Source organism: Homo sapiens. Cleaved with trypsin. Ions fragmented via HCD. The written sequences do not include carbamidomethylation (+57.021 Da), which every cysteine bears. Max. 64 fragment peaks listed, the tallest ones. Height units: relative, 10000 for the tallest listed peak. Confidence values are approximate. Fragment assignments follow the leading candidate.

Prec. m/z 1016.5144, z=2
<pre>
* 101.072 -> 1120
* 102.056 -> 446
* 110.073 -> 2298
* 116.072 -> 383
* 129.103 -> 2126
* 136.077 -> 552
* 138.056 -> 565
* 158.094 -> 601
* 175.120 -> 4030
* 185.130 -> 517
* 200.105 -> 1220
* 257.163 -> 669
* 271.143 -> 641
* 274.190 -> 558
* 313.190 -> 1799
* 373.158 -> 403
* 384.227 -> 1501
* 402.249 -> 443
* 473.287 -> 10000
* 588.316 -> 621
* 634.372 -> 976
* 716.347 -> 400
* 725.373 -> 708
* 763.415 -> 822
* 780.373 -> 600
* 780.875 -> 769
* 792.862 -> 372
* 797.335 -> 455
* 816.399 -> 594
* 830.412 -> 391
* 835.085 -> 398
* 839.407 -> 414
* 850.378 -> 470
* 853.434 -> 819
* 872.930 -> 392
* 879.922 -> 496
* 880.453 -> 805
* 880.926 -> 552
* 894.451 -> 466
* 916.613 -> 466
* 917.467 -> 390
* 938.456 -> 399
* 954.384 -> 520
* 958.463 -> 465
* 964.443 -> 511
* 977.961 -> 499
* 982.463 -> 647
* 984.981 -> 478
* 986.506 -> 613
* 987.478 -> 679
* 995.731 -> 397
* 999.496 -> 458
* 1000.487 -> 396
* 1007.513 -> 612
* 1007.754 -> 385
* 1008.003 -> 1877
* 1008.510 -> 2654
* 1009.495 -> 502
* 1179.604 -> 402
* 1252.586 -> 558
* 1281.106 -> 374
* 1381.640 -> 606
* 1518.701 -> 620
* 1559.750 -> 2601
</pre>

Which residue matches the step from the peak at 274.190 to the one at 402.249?
Spacing 128.059 -> glutamine (Q), residue mass 128.059.

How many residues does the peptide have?
Number of residues: 17.

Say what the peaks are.
| m/z | ion |
|---|---|
| 101.072 | immonium Q |
| 102.056 | immonium E |
| 110.073 | immonium H |
| 158.094 | y1-NH3 |
| 175.120 | y1 |
| 185.130 | b2 |
| 200.105 | int. AQ |
| 257.163 | y2-NH3 |
| 271.143 | int. AQA |
| 274.190 | y2 |
| 313.190 | b3 |
| 384.227 | b4 |
| 402.249 | y3 |
| 473.287 | y4 |
| 588.316 | y5 |
| 634.372 | b6 |
| 725.373 | y6 |
| 763.415 | b7 |
| 780.373 | b13²⁺ |
| 780.875 | b13²⁺ isotope |
| 816.399 | y13-NH3²⁺ |
| 853.434 | y7 |
| 879.922 | b15²⁺ |
| 894.451 | b8 |
| 1007.513 | prec-H2O²⁺ |
| 1008.003 | prec-NH3²⁺ |
| 1008.510 | prec-NH3²⁺ isotope |
| 1179.604 | b10 |
| 1252.586 | y10-NH3 |
| 1381.640 | y11-NH3 |
| 1518.701 | y12-NH3 |
| 1559.750 | b13 |

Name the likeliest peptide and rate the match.
LAQALHEMREQHDAQVR [near certain, 99%]

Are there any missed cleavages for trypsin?
Total missed: 1 (after R9).